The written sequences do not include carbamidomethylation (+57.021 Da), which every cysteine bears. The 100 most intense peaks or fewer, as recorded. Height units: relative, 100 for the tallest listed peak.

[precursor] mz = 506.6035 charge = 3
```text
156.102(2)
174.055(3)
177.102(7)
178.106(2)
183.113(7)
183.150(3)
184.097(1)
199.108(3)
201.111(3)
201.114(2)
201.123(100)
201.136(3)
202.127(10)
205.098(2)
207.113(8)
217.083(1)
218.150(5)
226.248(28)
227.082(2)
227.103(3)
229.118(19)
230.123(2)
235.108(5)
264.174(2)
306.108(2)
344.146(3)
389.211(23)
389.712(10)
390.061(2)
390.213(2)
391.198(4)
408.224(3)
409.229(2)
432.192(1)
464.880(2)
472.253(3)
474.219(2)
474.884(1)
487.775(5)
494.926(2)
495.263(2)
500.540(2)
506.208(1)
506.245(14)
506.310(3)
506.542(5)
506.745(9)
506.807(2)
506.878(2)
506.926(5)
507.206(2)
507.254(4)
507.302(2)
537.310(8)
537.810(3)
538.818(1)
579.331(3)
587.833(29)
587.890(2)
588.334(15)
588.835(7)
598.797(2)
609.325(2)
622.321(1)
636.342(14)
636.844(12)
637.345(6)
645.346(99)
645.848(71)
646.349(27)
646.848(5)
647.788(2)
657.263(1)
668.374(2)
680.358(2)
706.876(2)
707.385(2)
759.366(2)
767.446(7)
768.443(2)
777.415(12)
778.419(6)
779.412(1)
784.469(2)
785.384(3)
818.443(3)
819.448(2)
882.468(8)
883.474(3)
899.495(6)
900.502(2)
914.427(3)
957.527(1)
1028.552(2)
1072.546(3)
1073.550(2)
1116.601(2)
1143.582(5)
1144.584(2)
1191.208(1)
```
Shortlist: {"DLDTVRPVVDW[Trp->Kynurenin]AK": 0.90}
Modifications: oxidation to kynurenine on W11 | Formula: C67H108N18O22 | Matched intensity: 62% | Backbone bonds with an ion: 8 of 12 | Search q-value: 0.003 | Measured neutral mass: 1516.789 Da
Labelled peaks: a_2 = 201.123, a_2 isotope = 202.127, int DT = 217.083, y_2 = 218.150, b_2 = 229.118, b_2 isotope = 230.123, int DW[Trp->Kynurenin] = 306.108, b_3 = 344.146, y_3-18 = 390.213, y_3-17 = 391.198, y_3 = 408.224, int DTVR = 472.253, y_8^2 = 487.775, y_9^2 = 537.310, y_9^2 isotope = 537.810, y_10^2 = 587.833, y_10^2 isotope = 588.334, y_10^2 2nd isotope = 588.835, y_5 = 622.321, y_11-18^2 = 636.342, y_11-18^2 isotope = 636.844, y_11-18^2 2nd isotope = 637.345, y_11^2 = 645.346, y_11^2 isotope = 645.848, y_11^2 2nd isotope = 646.349, y_11^2 3rd isotope = 646.848, b_7-18 = 779.412, y_7 = 818.443, y_7 isotope = 819.448

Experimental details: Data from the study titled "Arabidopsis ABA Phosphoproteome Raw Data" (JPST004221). This one is from Arabidopsis thaliana. The study tracks how the Arabidopsis phosphoproteome responds to abscisic acid over time in shoots and roots. Two-week-old wild-type Col-0 seedlings were treated with 50 µM ABA for 0, 15, 30 and 90 min, with three independent biological replicates per condition. Phosphopeptides enriched by HAMMOC (hydroxy acid-modified metal oxide chromatography); label-free quantification by data-dependent acquisition on a Q Exactive. Sample conditions: strain: Col-0; genotype: wild type; material: shoot; treatment: abscisic acid (ABA); dose: 50 µM; time: 90 min; extract: phosphopeptide enrichment (HAMMOC). Protease for the digest: trypsin. Tandem mass spectra were obtained on Q Exactive by means of HCD fragmentation.